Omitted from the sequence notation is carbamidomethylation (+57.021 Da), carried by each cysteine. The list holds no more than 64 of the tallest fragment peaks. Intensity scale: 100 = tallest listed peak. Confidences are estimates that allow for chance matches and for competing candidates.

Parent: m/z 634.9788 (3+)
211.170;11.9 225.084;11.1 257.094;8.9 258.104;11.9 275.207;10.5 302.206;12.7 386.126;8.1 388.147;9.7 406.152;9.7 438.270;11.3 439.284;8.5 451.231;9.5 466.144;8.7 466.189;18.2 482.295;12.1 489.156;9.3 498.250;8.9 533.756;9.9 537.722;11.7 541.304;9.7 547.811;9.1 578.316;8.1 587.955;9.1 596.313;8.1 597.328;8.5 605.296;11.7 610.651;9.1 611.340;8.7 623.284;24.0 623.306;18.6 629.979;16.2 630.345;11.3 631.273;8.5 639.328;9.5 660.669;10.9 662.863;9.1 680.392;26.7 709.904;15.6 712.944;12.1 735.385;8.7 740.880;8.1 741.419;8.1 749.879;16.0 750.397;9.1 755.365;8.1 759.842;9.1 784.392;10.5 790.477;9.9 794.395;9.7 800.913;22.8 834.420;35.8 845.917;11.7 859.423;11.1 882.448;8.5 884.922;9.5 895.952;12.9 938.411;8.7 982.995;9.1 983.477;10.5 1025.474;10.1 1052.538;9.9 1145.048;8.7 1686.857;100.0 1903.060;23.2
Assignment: DTSTNYQ(+0.98)EGLLELYKK
Confidence in the match: moderate, 75%
Not ruled out: DTSTN(+0.98)YQEGLLELYKK [very low, 5%]
Positional isomers that this scan does not fully resolve.
Precursor neutral mass: 1901.915 Da
Peak assignments under the best match: 275.21 = y2, 438.27 = y3, 466.19 = int(STNY), 482.30 = y8 2+, 611.34 = y10 2+, 680.39 = y5, 740.88 = y12-H2O 2+, 749.88 = y12 2+, 1686.86 = y14

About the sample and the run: Protease used: trypsin.